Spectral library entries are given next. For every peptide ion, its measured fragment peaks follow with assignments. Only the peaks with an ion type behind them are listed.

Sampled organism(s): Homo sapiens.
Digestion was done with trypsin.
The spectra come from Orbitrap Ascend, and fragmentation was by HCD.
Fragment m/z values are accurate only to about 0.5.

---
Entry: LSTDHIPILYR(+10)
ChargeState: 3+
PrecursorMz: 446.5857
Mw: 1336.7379
mz_values: [136.04,173.10,183.11,185.12,201.05,330.16,336.16,348.14,443.29,461.24,526.29,554.25,555.19,574.40,612.92,667.32,671.48,672.51,784.59,921.51]
intensity_values: [8,4,7,8,3,4,11,4,3,15,13,16,3,9,10,2,100,10,13,3]
label: ["immonium Y","a2","b2-H2O","y1","b2","y2-H2O","y5 2+","y2","y3-H2O","y3 or y7 2+","a5","b5","b5 isotope","y4","y10 2+","b6","y5","y5 isotope","y6","y7"]
Confidence in the match: 99%

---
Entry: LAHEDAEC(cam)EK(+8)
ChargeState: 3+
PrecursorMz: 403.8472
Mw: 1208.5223
mz_values: [137.09,155.04,167.09,185.05,274.67,283.97,322.20,444.18,451.21,513.20,548.58,566.32,573.26,637.32,644.26,759.29,888.36]
intensity_values: [93,37,21,30,22,46,26,100,22,71,50,53,58,54,43,36,95]
label: ["y1-H2O","y1","b2-H2O","b2","b5-H2O 2+","b5 2+ or y2","b3","y3","b4","y8 2+","y9 2+","b5","y4","b6","y5","y6","y7"]
Confidence in the match: 99%